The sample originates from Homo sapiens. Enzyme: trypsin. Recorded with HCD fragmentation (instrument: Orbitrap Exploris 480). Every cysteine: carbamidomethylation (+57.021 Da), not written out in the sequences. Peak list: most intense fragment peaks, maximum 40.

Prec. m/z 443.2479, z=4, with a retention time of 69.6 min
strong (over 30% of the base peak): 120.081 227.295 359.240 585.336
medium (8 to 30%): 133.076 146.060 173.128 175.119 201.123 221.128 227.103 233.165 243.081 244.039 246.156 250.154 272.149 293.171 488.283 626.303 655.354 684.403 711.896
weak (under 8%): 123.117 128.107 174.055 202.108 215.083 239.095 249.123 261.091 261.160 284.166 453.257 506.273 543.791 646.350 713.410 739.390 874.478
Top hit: VTFLGLQHW(+3.99)VPELAR
Probability: 90%
Elemental formula: C83H128N22O21; Monoisotopic mass: 1768.9624 Da; Mass error: +0.0 ppm; Matched intensity: 58%; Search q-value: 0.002; Observed mass: 1768.962 Da
Explained peaks: {"y_1": 175.12, "y_2": 246.16, "y_3": 359.24, "y_4": 488.28, "y_5": 585.34, "y_5(2+)": 293.17, "y_6": 684.40, "y_7": 874.48, "y_8(2+)": 506.27, "y_11(2+)": 655.35, "y_12(2+)": 711.90, "b_2": 201.12, "b_9(2+)": 543.79, "y_5-18(2+)": 284.17, "y_11-18(2+)": 646.35, "a_2": 173.13, "int TF-28": 221.13, "int PE": 227.10, "int FL-28": 233.17, "int TF": 249.12, "int FL": 261.16, "immonium F": 120.08}